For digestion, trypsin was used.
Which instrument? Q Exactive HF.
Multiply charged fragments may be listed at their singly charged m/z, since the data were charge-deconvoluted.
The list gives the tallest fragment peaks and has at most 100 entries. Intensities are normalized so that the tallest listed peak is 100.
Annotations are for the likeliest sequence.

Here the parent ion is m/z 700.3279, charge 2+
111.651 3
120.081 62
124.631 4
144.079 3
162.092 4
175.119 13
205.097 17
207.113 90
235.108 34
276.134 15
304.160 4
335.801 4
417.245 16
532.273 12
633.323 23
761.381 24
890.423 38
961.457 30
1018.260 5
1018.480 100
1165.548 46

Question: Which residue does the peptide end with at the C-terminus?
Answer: Arginine (R).

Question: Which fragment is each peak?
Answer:
175.12: y1
304.16: y2
417.25: y3
532.27: y4
633.32: y5
761.38: y6
890.42: y7
961.46: y8
1018.48: y9
1165.55: y10
235.11: b2
207.11: a2
205.10: internal-FG
276.13: internal-FGA
120.08: immonium F

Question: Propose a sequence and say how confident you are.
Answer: SFFGAEQTDIER (confidence 0.99)

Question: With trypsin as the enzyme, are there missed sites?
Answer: No.

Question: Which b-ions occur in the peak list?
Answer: b2.

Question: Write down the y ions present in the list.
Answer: y1, y2, y3, y4, y5, y6, y7, y8, y9 and y10.

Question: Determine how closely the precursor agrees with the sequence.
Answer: m/z calculated: 700.3281. Resulting error: -0.2 ppm.